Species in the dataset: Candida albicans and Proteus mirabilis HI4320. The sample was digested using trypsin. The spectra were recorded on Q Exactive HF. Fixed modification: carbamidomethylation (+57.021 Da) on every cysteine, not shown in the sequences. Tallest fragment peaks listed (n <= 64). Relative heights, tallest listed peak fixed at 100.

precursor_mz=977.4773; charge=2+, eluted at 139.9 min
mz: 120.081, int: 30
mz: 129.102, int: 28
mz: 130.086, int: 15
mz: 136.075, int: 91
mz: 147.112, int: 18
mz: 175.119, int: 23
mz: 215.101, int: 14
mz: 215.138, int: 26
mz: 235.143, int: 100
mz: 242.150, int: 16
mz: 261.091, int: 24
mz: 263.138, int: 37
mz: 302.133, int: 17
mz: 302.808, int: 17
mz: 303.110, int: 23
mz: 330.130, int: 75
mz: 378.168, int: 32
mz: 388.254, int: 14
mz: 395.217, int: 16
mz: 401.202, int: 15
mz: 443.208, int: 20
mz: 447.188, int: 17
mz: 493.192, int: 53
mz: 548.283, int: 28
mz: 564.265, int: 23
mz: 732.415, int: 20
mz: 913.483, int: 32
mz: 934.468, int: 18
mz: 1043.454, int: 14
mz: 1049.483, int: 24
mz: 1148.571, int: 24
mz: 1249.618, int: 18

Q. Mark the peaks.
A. y1-H2O at 129.10 | y1-NH3 at 130.09 | immonium Y at 136.08 | y1 at 147.11 | internal VD at 215.10 | internal IT at 215.14 | a2 at 235.14 | internal AAV at 242.15 | b2 at 263.14 | internal VDS at 302.13 | internal CAA at 303.11 | internal VDD at 330.13 | b3 at 378.17 | y4 at 388.25 | b4 at 493.19 | y5 at 548.28 | y7 at 732.42 | y9 at 934.47 | y10 at 1049.48 | y11 at 1148.57 | y12 at 1249.62

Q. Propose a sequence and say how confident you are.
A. YVDDVITVDSDAICAAVK
Confidence in the match: 99%

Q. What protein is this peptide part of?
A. L-threonine dehydratase (ilvA, B4F1U4, Proteus mirabilis), residues 258 to 275.

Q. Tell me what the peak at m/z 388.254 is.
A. m/z 388.254: y4, the last 4 residues (AAVK), charge 1+.

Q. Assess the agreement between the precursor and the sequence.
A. The m/z calculates to 977.4773, so the error is 0.0 ppm.